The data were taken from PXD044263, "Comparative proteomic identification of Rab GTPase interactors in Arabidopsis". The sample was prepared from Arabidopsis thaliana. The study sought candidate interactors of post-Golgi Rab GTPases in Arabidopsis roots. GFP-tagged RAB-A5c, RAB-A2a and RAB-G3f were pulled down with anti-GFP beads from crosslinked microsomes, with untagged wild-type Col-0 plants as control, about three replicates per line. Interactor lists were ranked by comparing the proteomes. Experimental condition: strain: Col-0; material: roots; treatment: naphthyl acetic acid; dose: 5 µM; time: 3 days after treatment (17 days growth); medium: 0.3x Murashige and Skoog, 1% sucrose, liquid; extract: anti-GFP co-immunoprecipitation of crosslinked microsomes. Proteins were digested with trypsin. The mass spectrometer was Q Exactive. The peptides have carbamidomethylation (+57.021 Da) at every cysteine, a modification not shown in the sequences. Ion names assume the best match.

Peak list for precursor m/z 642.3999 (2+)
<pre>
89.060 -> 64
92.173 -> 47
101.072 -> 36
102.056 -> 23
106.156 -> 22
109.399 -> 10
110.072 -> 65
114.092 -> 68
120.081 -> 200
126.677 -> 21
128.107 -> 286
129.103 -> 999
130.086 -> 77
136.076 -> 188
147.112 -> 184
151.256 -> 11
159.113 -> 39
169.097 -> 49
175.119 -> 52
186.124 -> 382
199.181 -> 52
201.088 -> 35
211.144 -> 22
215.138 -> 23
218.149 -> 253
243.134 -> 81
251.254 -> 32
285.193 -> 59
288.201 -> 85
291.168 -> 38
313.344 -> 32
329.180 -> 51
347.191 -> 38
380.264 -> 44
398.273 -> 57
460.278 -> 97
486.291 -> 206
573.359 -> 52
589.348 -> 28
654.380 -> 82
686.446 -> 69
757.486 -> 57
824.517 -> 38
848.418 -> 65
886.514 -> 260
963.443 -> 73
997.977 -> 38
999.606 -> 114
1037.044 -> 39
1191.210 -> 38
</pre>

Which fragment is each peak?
[(102.06, "imm(E)"), (129.10, "a2"), (130.09, "y1-NH3"), (147.11, "y1"), (186.12, "internal GK"), (201.09, "internal EA"), (215.14, "internal LE-CO"), (218.15, "y2"), (243.13, "internal LE"), (285.19, "b3"), (291.17, "b6-NH3(2+)"), (329.18, "y3-H2O"), (347.19, "y3"), (380.26, "b4-H2O"), (398.27, "b4"), (460.28, "y4"), (573.36, "y5"), (686.45, "y6"), (757.49, "y7"), (824.52, "b8"), (886.51, "y8"), (999.61, "y9")]

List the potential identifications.
VGKLEALLLEAK (confidence 0.99)

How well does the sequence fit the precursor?
With a calculated m/z of 642.4003, the error comes to -0.6 ppm.

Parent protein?
ER membrane protein complex subunit 2 (AT9943_LOCUS10125, A0A7G2EFN1), residues 114 to 125; it is shared, with other genes numbering 1.

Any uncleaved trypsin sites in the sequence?
The number of missed sites is 1: after K3.